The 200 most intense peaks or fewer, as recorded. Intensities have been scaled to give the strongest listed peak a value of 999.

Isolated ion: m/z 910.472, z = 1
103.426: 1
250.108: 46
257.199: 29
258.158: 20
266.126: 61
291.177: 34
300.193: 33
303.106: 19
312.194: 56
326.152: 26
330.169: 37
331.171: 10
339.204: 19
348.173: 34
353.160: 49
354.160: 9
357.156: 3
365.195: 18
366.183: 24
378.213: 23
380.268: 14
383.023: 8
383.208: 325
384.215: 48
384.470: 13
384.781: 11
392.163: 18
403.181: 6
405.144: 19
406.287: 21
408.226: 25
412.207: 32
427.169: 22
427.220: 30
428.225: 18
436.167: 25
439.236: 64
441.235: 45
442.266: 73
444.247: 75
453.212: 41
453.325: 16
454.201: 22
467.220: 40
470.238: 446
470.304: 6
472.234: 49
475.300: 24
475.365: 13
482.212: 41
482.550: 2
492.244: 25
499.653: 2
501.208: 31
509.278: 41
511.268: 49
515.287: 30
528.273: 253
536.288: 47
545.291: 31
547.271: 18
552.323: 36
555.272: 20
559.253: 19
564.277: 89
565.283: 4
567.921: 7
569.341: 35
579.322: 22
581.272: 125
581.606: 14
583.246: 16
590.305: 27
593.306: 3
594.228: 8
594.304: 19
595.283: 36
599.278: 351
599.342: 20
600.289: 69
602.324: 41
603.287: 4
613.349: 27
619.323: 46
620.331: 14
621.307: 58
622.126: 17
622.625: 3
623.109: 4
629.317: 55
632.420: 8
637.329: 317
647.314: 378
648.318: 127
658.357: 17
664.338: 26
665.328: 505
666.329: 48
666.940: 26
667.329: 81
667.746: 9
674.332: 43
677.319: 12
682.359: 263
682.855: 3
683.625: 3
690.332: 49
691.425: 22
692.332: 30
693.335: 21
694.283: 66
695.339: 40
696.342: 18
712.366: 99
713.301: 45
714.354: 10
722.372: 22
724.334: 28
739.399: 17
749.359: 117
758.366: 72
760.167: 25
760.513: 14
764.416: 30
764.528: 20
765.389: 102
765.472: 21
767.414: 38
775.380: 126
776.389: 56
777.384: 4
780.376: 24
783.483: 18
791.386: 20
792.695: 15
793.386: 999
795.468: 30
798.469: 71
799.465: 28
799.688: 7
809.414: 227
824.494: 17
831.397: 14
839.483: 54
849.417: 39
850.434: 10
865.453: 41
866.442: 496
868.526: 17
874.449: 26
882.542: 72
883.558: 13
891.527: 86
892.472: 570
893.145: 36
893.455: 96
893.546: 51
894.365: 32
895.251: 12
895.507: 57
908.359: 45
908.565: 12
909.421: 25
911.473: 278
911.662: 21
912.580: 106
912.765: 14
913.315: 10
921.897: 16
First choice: TPIESHQV [99%]
Monoisotopic mass: 909.4556 Da; Explained intensity: 56%; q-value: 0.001; From protein: Islet amyloid polypeptide (IAPP, P10997); Protein positions: 23-30; Observed mass: 909.465 Da
Assigned peaks: internal HQ = 266.126 | b3 = 312.194 | internal IES = 330.169 | internal IES M+1 = 331.171 | internal SHQ = 353.160 | internal SHQ M+1 = 354.160 | y3-H2O = 365.195 | y3 = 383.208 | y3 M+1 = 384.215 | internal PIES = 427.220 | internal PIES M+1 = 428.225 | b4 = 441.235 | y4-NH3 = 453.212 | internal IESH = 467.220 | y4 = 470.238 | b5 = 528.273 | internal PIESH = 564.277 | internal PIESH M+1 = 565.283 | y5-H2O = 581.272 | y5 = 599.278 | y5 M+1 = 600.289 | a6 = 637.329 | b6-H2O = 647.314 | b6-H2O M+1 = 648.318 | b6 = 665.328 | b6 M+1 = 666.329 | internal PIESHQ = 692.332 | internal PIESHQ M+1 = 693.335 | y6-NH3 = 695.339 | y6-NH3 M+1 = 696.342 | y6 = 712.366 | a7 = 765.389 | b7-H2O = 775.380 | b7-H2O M+1 = 776.389 | b7-H2O M+2 = 777.384 | b7 = 793.386 | y7 = 809.414 | prec-H2O = 892.472 | prec-NH3 = 893.455

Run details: The biological material was derived from Homo sapiens. Islets lysed by bead beating in IGEPAL buffer; HLA-I complexes immunoprecipitated with W6/32 beads, peptides acid-eluted, 5 kDa filtered, C18 cleaned; nanoElute Aurora C18 60 min gradient on timsTOF SCP, DDA-PASEF. Recorded for this sample: material: pancreatic islets; clinical group: non-diabetic donor; treatment: none (untreated); extract: HLA class I-bound peptides (W6/32 immunoprecipitation). Data were acquired on peptides that had not been treated with a protease. Data were collected on timsTOF SCP.